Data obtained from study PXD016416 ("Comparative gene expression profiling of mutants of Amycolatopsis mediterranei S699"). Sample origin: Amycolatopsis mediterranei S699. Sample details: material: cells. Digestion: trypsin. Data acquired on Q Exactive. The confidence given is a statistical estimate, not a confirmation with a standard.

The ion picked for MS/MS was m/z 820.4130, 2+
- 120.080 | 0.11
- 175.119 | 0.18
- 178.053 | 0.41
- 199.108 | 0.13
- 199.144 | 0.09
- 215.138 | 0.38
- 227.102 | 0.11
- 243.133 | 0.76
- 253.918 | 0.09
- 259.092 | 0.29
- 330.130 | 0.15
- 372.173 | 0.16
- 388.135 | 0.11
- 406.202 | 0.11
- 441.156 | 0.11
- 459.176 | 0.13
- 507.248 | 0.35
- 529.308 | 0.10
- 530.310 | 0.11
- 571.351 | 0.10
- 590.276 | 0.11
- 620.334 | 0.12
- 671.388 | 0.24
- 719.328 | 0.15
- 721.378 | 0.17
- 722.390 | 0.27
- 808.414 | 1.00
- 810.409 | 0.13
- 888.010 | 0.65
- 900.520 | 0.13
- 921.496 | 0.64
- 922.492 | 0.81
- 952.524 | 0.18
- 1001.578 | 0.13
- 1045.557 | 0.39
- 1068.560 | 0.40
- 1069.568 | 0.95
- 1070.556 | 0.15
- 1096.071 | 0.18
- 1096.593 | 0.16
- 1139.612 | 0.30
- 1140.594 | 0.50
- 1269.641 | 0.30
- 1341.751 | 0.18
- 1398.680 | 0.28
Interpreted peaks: y8 at 808.414 | b2 at 243.133 | y9 at 921.496 | y10 at 1068.560 | a2 at 215.138 | y5 at 507.248 | y11 at 1139.612 | y1 at 175.119 | y7 at 721.378 | b3 at 372.173 | int EEA at 330.130 | b6 at 719.328 | y6 at 620.334 | Imm-F at 120.080 | int EEE at 388.135 | y4 at 406.202
Peptide: IEEEAFLSTLTSGSR
Assignment confidence: very high
PTMs: none
Monoisotopic mass: 1638.8101 Da
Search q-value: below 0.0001
Neutral mass: 1638.811 Da
Order taken from the database: I1-E2, S12-S14